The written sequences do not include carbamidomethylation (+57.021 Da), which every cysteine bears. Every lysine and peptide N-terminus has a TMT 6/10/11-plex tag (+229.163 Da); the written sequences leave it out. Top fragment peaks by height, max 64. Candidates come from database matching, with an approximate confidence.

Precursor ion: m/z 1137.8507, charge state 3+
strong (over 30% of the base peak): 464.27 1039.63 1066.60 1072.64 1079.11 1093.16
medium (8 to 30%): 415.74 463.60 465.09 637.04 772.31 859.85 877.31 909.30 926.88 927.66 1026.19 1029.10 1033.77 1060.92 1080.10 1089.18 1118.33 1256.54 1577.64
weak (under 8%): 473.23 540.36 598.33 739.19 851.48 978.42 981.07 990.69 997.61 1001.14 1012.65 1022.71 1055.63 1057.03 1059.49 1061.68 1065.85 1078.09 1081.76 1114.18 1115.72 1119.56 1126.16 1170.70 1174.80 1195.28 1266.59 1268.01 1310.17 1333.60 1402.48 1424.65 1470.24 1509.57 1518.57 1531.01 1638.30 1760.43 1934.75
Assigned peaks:
mz,ion
415.74,y3++
464.27,y4++
473.23,b2+
598.33,y6++
877.31,b6+
926.88,y12-H3PO4++
927.66,y4+
1033.77,b8+
1039.63,y13++
1089.18,y14++
1268.01,y18++
1333.60,b11+
1509.57,b23-H2O++
1577.64,b13+
1934.75,b16+
Proposed peptides:
1) QDTSSEGVSNVEDQNDS[+79.9663]DST[+79.9663]PPKK (confidence 60%)
2) QDTSSEGVSNVEDQNDS[+79.9663]DS[+79.9663]TPPKK (confidence 35%)
The fragments leave the site open.

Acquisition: Sample source (organism): Homo sapiens. The sample: strain: HEK293T; material: cells; extract: phosphopeptide enrichment (Fe-NTA); fraction: 3. The proteins were cleaved with trypsin. The peptide ions were fragmented by CID; the mass spectrometer was Orbitrap Fusion Lumos. Fragment tolerance: 0.5 m/z.